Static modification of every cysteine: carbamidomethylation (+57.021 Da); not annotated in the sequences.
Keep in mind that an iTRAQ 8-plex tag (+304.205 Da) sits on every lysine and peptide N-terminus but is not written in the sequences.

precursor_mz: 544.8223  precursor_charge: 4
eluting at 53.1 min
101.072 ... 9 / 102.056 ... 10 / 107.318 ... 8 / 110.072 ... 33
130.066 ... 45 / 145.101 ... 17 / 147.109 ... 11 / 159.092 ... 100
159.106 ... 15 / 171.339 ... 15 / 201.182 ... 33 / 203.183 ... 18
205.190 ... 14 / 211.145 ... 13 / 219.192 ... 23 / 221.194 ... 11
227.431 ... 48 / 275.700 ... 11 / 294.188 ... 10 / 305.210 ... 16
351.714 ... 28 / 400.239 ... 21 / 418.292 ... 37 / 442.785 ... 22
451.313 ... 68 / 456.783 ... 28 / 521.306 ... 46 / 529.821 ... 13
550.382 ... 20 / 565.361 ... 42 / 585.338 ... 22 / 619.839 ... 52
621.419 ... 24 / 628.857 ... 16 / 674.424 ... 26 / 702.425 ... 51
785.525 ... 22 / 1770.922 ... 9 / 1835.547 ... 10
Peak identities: {"159.092": "imm W", "451.313": "y1+", "619.839": "b8-H2O++", "702.425": "b3+", "521.306": "b6++", "565.361": "b2+", "418.292": "b1+", "110.072": "imm H", "456.783": "b5++", "351.714": "b3++", "674.424": "a3+", "621.419": "y3+", "585.338": "b7++", "400.239": "b4++", "550.382": "y2+", "305.210": "whole tag", "628.857": "b8++", "211.145": "internal PL", "275.700": "y2++", "102.056": "imm E"}
Proposed sequence: LFHPLEQSIWAVK
Confidence: 99%
Could also be: n/a
Modified residues: only the fixed ones
Chemical formula: C90[13C]14H162N24[15N]2O24
Monoisotopic mass: 2175.2666 Da
Precursor mass error: -3.0 ppm
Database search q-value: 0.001
From protein: Oxysterol-binding protein (OSBPL8, A0A452E3Z5)
Position in protein: 225-237
Species: Capra hircus
Stretches of unproven order: I9-W10

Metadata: Taxonomy: Capra hircus. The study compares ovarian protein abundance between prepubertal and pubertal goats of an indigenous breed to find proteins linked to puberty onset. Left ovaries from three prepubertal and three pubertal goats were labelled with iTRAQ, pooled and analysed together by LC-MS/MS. Experimental condition: strain: Anhui white goat; material: ovary; itraq mix: prepubertal and pubertal ovaries. Proteins were subjected to digestion with trypsin. Data acquired on Q Exactive HF.